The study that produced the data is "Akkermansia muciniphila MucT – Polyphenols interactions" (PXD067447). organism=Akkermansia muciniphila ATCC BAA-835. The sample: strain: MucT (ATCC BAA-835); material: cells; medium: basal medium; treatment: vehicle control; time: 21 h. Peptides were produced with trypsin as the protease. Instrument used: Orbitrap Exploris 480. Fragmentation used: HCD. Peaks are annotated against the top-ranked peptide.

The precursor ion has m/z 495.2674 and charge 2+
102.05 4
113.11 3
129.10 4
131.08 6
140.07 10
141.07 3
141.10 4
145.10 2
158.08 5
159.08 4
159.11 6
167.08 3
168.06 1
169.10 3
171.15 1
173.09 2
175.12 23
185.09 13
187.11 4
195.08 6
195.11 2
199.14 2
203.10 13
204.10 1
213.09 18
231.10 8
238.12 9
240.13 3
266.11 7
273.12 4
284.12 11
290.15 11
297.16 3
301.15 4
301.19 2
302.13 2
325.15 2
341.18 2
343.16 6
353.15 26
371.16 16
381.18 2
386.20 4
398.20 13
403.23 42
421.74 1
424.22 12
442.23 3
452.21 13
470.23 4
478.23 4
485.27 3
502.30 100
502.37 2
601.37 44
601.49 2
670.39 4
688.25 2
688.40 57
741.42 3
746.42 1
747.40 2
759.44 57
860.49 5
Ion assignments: y1 +R (175.12); y2 +D (290.15); y3 +L (403.23); y4 +V (502.30); y5 +V (601.37); y5++ (301.19); y6 +S (688.40); y7 +A (759.44); b2 +ET (231.10); b3 +A (302.13); y2-NH3 (273.12); y3-NH3 (386.20); y4-NH3 (485.27); y6-H2O (670.39); y7-H2O (741.42); y8-H2O++ (421.74); b2-H2O (213.09); b3-H2O (284.12); b4-H2O (371.16); b5-H2O (470.23); a1 (102.05); a2 (203.10); internal-AS-CO (131.08); internal-AS-H2O (141.07); internal-TA-CO (145.10); internal-AS (159.08); internal-SV-CO (159.11); internal-SV-H2O (169.10); internal-VV-CO (171.15); internal-TA (173.09); internal-SV (187.11); internal-VV (199.14)
Ranked matches: {"ETASVVLDR": "very strong"}
PTMs: none; Share of listed intensity explained: 73%; Protein: Tryptophan--tRNA ligase (trpS, B2ULC6); Organism: Akkermansia muciniphila; Observed mass: 988.520 Da